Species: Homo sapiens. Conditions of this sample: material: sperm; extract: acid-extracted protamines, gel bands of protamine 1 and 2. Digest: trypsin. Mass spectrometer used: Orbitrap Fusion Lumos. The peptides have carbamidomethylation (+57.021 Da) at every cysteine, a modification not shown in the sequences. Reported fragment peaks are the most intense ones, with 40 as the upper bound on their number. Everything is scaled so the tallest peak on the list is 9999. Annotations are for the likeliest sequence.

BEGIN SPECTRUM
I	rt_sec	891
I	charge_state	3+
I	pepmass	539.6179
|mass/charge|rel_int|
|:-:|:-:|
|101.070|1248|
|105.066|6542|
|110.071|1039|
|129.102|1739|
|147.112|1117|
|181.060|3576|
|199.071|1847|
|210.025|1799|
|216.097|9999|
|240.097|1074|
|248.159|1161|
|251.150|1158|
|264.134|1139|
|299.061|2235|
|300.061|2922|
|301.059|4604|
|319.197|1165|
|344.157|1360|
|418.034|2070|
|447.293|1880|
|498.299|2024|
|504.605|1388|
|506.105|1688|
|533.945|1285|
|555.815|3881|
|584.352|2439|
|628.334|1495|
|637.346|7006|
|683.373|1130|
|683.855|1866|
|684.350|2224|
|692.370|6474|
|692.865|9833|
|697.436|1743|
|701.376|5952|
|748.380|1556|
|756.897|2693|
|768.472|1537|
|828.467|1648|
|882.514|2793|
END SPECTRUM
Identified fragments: 101.070 [imm Q]; 110.071 [imm H]; 129.102 [y1-18]; 147.112 [y1]; 199.071 [b2-17]; 216.097 [b2]; 248.159 [y2]; 251.150 [int(LH)]; 319.197 [y3]; 344.157 [b3]; 447.293 [y4]; 498.299 [y9(2+)]; 533.945 [p-17(3+)]; 555.815 [y10(2+)]; 584.352 [y5]; 628.334 [y11-18(2+)]; 637.346 [y11(2+)]; 692.370 [y12-18(2+)]; 692.865 [y12-17(2+)]; 697.436 [y6]; 701.376 [y12(2+)]; 756.897 [y13-17(2+)]; 768.472 [y7]; 882.514 [y8]
Peptide candidates:
1. SQQYDLNALHKATK: 99%
Chemical formula: C70H113N21O23
Calculated mass: 1615.8318 Da
Cleavages seen: 12 of 13
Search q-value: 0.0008
Protein match: Semenogelin-2 (SEMG2, Q02383)
Location: 82-95
Taxon: Homo sapiens
Precursor neutral mass: 1615.832 Da